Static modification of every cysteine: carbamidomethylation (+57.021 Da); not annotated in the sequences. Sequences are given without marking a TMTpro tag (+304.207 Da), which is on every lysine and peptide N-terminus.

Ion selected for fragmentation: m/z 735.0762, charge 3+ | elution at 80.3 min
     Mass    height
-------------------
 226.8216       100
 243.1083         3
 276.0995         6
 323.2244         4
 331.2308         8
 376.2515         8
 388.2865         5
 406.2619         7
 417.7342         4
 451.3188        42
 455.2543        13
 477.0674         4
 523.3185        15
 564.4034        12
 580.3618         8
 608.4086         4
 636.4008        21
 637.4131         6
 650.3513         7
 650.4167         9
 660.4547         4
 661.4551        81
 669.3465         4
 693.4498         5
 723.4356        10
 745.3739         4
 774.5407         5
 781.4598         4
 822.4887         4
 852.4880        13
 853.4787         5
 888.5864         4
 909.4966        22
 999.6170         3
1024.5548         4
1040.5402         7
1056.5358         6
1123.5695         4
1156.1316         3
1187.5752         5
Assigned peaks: 243.1083 is internal QN; 276.0995 is internal M(+15.99)Q; 331.2308 is y3^2; 376.2515 is b1; 451.3188 is y1; 523.3185 is b2; 564.4034 is y2; 608.4086 is a3; 636.4008 is b3; 661.4551 is y3; 723.4356 is b4; 774.5407 is y4; 852.4880 is b5; 888.5864 is y5; 909.4966 is b6; 999.6170 is y6-NH3; 1040.5402 is b7; 1123.5695 is b8-CH4SO; 1187.5752 is b8
Call: AFISEGMM(+15.99)QNLPLK
Est. probability: 0.65
Next best: AFISEGM(+15.99)MQNLPLK 0.35
The doubt is over which residue is modified.
Species: Bdellovibrio bacteriovorus | Observed mass: 2202.207 Da

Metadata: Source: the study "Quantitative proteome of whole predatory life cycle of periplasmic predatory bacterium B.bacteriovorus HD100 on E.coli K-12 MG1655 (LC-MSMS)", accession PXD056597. The sample was taken from Bdellovibrio bacteriovorus HD100. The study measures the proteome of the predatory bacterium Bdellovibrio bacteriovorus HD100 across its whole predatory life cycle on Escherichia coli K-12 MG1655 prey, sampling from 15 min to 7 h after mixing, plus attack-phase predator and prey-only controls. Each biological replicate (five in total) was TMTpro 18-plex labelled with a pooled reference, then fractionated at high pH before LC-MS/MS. Experimental condition: strain: HD100 and K-12 MG1655; material: cell pellet; genotype: wild type; medium: Ca/HEPES buffer. Proteolysis: trypsin. Spectra were acquired on Orbitrap Fusion Lumos.